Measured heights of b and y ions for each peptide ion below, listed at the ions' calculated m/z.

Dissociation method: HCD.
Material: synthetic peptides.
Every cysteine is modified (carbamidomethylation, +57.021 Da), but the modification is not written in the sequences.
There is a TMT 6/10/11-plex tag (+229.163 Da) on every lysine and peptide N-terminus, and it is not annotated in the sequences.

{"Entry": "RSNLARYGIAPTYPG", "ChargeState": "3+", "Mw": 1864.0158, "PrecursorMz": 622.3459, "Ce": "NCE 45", "mz_values": [173.092,336.155,386.271,464.288,574.330,587.346,630.872,666.391,700.430,714.917,765.441,771.467], "intensity_values": [1.000,0.020,0.040,0.040,0.070,0.010,0.120,0.070,0.010,0.020,0.020,0.020], "ann": ["y2","y3","b1","b6(2+)","b8(2+)","b3","b9(2+)","b10(2+)","b4","b11(2+)","b12(2+)","b5"]}

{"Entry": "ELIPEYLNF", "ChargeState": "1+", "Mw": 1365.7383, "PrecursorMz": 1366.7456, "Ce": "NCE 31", "mz_values": [280.129,359.213,472.297,585.381,682.434,782.372,811.476,895.456,974.540,1087.624,1201.667], "intensity_values": [0.020,0.220,0.820,1.000,0.020,0.110,0.170,0.010,0.150,0.080,0.050], "ann": ["y2","b1","b2","b3","b4","y6","b5","y7","b6","b7","b8"]}

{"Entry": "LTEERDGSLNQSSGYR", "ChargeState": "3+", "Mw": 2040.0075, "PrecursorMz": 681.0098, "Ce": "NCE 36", "mz_values": [175.119,338.182,343.254,395.204,429.748,444.302,482.236,487.261,515.772,559.288,569.268,573.345,615.830,670.321,672.852,697.326,702.387,734.842,736.881,780.397,799.364,811.369,823.913,849.888,852.424,924.453,933.955,1011.485,1068.507,1183.534], "intensity_values": [0.400,0.020,0.120,0.070,0.090,0.120,0.140,0.350,0.050,0.110,0.240,0.470,0.080,0.390,0.270,0.190,0.210,1.000,0.220,0.160,0.050,0.310,0.150,0.300,0.440,0.110,0.280,0.050,0.370,0.140], "ann": ["y1","y2","b1","y3","b5(2+)","b2","y4","b6(2+)","b7(2+)","b8(2+)","y5","b3","b9(2+)","y12(2+)","b10(2+)","y6","b4","y13(2+)","b11(2+)","b12(2+)","y14(2+)","y7","b13(2+)","y15(2+)","b14(2+)","y8","b15(2+)","y9","y10","y11"]}

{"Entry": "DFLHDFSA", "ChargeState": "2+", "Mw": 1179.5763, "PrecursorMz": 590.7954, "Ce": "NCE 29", "mz_values": [177.087,324.155,345.197,371.708,429.221,492.266,502.756,546.272,576.241,605.350,742.409,857.435], "intensity_values": [0.040,0.020,0.020,0.140,1.000,0.020,0.280,0.190,0.020,0.100,0.040,0.030], "ann": ["y2","y3","b1","b4(2+)","b5(2+)","b2","b6(2+)","b7(2+)","y5","b3","b4","b5"]}

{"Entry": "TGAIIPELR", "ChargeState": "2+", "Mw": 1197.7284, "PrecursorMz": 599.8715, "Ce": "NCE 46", "mz_values": [175.119,288.203,331.218,388.239,417.246,459.276,514.298,572.361,627.382,685.445,740.466,811.504,868.525,911.540], "intensity_values": [0.640,0.600,0.100,0.240,0.030,1.000,0.180,0.660,0.050,0.160,0.020,0.010,0.050,0.010], "ann": ["y1","y2","b1","b2","y3","b3","y4","b4","y5","b5","y6","y7","y8","b7"]}

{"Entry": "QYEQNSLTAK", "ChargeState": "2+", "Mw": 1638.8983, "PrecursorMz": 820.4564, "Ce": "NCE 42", "mz_values": [358.229,376.276,447.313,521.292,548.361,650.335,661.445,748.477,778.393,862.520,892.436,979.468,990.578,1092.552,1119.621,1193.600,1264.637,1282.684], "intensity_values": [1.000,0.520,0.330,0.280,0.280,0.300,0.090,0.130,0.130,0.050,0.110,0.090,0.030,0.030,0.020,0.020,0.010,0.020], "ann": ["b1","y1","y2","b2","y3","b3","y4","y5","b4","y6","b5","b6","y7","b7","y8","b8","b9","y9"]}

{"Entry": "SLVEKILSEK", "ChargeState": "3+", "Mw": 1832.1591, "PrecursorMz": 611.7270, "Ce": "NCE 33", "mz_values": [317.202,376.276,430.286,505.318,508.331,529.355,564.873,588.392,592.350,621.415,652.913,658.397,664.931,702.447,705.434,729.453,758.989,818.518], "intensity_values": [0.220,0.440,0.140,0.180,0.530,0.150,0.870,0.540,0.660,1.000,0.250,0.250,0.270,0.270,0.450,0.230,0.270,0.150], "ann": ["b1","y1","b2","y2","b5(2+)","b3","b6(2+)","y6(2+)","y3","b7(2+)","y7(2+)","b4","b8(2+)","y8(2+)","y4","b9(2+)","y9(2+)","y5"]}

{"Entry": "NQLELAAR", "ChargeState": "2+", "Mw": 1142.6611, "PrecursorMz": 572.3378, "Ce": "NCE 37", "mz_values": [175.119,246.156,317.193,344.213,430.277,472.272,559.320,585.356,672.404,714.398,800.462,827.482,898.520,969.557], "intensity_values": [0.790,0.060,0.060,0.210,0.380,0.350,0.110,0.260,0.130,1.000,0.170,0.500,0.440,0.260], "ann": ["y1","y2","y3","b1","y4","b2","y5","b3","y6","b4","y7","b5","b6","b7"]}

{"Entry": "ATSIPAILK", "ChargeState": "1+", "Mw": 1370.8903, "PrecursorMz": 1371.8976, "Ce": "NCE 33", "mz_values": [301.207,376.276,402.255,489.287,489.360,602.371,673.481,699.424,770.534,883.545,970.650,996.629,1071.698], "intensity_values": [0.050,0.220,0.060,0.320,0.170,0.570,0.010,0.030,1.000,0.260,0.050,0.160,0.060], "ann": ["b1","y1","b2","b3","y2","b4","y4","b5","y5","b7","y7","b8","y8"]}

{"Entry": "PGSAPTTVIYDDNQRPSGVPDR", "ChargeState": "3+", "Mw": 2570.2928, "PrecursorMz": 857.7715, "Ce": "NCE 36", "mz_values": [175.119,384.244,387.199,471.276,486.267,542.314,563.292,620.805,727.373,740.414,816.392,841.462,865.926,922.971,940.530,1015.500,1043.524,1051.019,1053.614,1093.058,1094.535,1123.046,1125.576,1199.098,1216.677,1240.603,1331.704,1446.731], "intensity_values": [1.000,0.076,0.215,0.240,0.025,0.392,0.747,0.557,0.443,0.076,0.063,0.228,0.051,0.139,0.240,0.329,0.076,0.114,0.165,0.127,0.063,0.101,0.063,0.620,0.063,0.063,0.139,0.152], "ann": ["y1","b2","y3","b3","y4","b4","y10(2+)","y11(2+)","y7","b6","y14(2+)","b7","y15(2+)","b15(2+)","b8","y18(2+)","b18(2+)","y19(2+)","b9","b19(2+)","y20(2+)","y21(2+)","y10","b21(2+)","b10","y11","b11","b12"]}

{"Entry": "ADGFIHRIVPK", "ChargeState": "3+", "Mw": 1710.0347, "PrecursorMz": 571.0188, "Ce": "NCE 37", "mz_values": [237.168,301.207,376.276,416.234,421.295,435.737,473.256,473.328,489.824,513.788,546.366,572.397,619.864,620.324,648.411,685.481,705.925,733.408,870.467,1238.721], "intensity_values": [0.030,0.080,0.300,0.380,0.070,0.060,0.110,1.000,0.060,0.330,0.030,0.210,0.150,0.280,0.720,0.200,0.110,0.370,0.110,0.060], "ann": ["y2(2+)","b1","y1","b2","y5(2+)","b6(2+)","b3","y2","y6(2+)","b7(2+)","y7(2+)","y3","b9(2+)","b4","y9(2+)","y4","y10(2+)","b5","b6","b9"]}

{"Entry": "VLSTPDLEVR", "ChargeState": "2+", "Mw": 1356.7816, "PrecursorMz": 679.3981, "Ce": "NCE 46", "mz_values": [175.119,274.187,329.239,403.230,442.323,516.314,529.355,630.402,728.394,829.441,842.482,916.473,955.566,1029.557,1084.609], "intensity_values": [0.940,1.000,0.660,0.050,0.360,0.630,0.360,0.290,0.130,0.010,0.400,0.050,0.030,0.060,0.020], "ann": ["y1","y2","b1","y3","b2","y4","b3","b4","y6","y7","b6","y8","b7","y9","b8"]}

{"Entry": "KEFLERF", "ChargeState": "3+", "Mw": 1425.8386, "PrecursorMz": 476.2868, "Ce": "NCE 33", "mz_values": [166.086,226.119,294.218,322.187,358.739,432.273,451.230,488.815,553.337,564.314,711.382,840.425], "intensity_values": [0.210,0.020,0.180,0.350,0.480,0.610,0.040,0.720,1.000,0.130,0.130,0.080], "ann": ["y1","y3(2+)","b1(2+)","y2","b2(2+)","b3(2+)","y3","b4(2+)","b5(2+)","y4","y5","y6"]}

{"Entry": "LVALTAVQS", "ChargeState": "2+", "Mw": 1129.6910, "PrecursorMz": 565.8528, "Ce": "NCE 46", "mz_values": [106.050,234.108,343.254,442.323,513.360,626.444,727.492,798.529], "intensity_values": [0.090,0.030,0.410,0.530,1.000,0.490,0.270,0.040], "ann": ["y1","y2","b1","b2","b3","b4","b5","b6"]}